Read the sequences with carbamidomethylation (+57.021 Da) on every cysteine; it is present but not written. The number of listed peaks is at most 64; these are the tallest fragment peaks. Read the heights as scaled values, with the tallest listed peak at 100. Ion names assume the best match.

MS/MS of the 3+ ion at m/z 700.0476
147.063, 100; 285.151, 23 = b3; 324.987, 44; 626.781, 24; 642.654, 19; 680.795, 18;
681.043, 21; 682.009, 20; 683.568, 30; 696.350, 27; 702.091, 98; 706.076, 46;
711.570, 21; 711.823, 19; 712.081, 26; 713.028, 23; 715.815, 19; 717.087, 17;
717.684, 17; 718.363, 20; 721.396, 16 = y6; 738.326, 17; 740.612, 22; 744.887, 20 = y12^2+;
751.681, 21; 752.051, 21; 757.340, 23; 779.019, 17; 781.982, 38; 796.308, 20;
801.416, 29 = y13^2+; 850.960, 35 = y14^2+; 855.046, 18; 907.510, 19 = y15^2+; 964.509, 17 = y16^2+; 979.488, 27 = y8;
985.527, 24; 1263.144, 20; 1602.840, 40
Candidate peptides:
1) LGNLVLSFFKEEGFITQR (probable)
Modified residues: none | Molecular formula: C98H152N24O27 | Precursor mass error: -2.3 ppm | Intensity explained: 17% | Protein match: Uncharacterized protein (CPM_1139, A0A1N5UVZ9) | Species: Cuniculiplasma divulgatum | Neutral mass: 2097.121 Da | Residues the ladder does not order: L1-G2, S7-K10, G13-R18

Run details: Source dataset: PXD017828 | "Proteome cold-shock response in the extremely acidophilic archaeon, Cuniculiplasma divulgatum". Sample organism: Cuniculiplasma divulgatum. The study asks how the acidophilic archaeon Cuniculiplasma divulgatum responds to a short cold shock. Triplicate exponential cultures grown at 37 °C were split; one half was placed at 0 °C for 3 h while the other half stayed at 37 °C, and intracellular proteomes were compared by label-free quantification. Sample conditions: strain: S5 (JCM 30642T); material: cells; medium: modified DSMZ medium 88. Enzyme used for proteolysis: trypsin.